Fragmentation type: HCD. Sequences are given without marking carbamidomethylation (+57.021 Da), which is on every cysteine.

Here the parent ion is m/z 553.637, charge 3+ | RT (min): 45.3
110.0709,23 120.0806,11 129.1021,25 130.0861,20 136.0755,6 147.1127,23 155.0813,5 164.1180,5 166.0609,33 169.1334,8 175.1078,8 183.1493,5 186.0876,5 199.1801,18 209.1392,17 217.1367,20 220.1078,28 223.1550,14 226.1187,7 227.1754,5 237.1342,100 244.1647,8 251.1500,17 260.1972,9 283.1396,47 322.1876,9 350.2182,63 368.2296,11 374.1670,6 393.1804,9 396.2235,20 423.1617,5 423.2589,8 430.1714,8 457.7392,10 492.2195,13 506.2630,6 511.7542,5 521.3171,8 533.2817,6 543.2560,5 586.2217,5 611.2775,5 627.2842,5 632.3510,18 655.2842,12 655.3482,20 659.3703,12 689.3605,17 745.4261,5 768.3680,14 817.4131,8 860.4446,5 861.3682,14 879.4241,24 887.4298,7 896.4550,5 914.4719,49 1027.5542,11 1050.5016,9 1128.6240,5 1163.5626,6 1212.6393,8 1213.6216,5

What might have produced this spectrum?
#1 VHLPGQLPQHEYLK	almost certain

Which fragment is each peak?
y1 147.1127
y2 260.1972
y3 423.2589
y5 689.3605
y6 817.4131
y7 914.4719
y7²⁺ 457.7392
y8 1027.5542
y10 1212.6393
y11²⁺ 655.3482
b2 237.1342
b3 350.2182
b6 632.3510
y1-H2O 129.1021
y1-NH3 130.0861
y7-H2O 896.4550
a2 209.1392
internal PG 155.0813
internal GQ 186.0876
internal HL-CO 223.1550
internal PQ 226.1187
internal HL 251.1500
internal PGQ 283.1396
internal LPGQ 396.2235
internal HEY 430.1714
internal PQHE 492.2195
internal HEYL 543.2560
internal PQHEY 655.2842
internal PQHEYL 768.3680
H immonium 110.0709
Y immonium 136.0755

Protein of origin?
Pre-mRNA-processing-splicing factor 8 (PRPF8, Q6P2Q9), residues 2157 to 2170.

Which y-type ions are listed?
y1, y2, y3, y5, y6, y7, y8, y10 and y11.

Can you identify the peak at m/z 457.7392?
m/z 457.7392 is y7²⁺: the last 7 residues (PQHEYLK), charge 2+.

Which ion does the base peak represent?
The signal at m/z 237.1342 is annotated b2: the first 2 residues (VH), charge 1+.